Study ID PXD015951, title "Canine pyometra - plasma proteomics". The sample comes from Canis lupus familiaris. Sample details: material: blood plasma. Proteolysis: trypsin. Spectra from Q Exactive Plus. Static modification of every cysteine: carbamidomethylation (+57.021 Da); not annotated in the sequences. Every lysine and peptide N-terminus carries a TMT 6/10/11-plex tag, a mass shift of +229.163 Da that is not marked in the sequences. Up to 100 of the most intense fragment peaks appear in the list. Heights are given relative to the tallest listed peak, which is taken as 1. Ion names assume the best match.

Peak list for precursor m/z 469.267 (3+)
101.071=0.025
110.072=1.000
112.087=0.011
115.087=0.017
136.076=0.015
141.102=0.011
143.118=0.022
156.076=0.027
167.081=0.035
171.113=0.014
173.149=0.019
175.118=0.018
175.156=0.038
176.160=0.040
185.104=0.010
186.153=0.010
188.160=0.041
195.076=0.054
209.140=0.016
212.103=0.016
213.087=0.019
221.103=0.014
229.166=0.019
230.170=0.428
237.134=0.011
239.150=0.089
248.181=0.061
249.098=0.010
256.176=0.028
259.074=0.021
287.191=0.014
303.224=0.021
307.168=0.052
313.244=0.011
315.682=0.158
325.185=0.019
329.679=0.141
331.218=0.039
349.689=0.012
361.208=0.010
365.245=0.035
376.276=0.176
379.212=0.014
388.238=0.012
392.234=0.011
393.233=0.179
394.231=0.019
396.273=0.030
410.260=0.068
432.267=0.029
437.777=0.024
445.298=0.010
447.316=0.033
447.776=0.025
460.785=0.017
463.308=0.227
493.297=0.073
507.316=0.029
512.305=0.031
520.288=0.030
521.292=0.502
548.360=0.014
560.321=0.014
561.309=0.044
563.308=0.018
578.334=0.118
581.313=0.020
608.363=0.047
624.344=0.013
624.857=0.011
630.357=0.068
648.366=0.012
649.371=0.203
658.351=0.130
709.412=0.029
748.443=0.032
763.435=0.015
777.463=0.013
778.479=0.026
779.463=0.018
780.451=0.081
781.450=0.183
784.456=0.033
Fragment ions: [(376.28, "y1"), (463.31, "y2"), (578.33, "y3"), (649.37, "y4"), (748.44, "y5"), (393.23, "b1"), (521.29, "b2"), (658.35, "b3"), (329.68, "b3 2+"), (379.21, "b4 2+"), (445.30, "y2-H2O"), (560.32, "y3-H2O"), (561.31, "y3-NH3"), (493.30, "a2"), (630.36, "a3"), (143.12, "internal-VA-CO"), (171.11, "internal-VA"), (209.14, "internal-HV-CO"), (237.13, "internal-HV"), (101.07, "imm. Q"), (110.07, "imm. H"), (136.08, "imm. Y"), (230.17, "cleaved tag")]
Best match: YQHVADSK
Assignment confidence: 99%
Monoisotopic mass: 1404.7767 Da | Intensity explained: 65% | Observed mass: 1404.779 Da | Specificity: one end was not made by the enzyme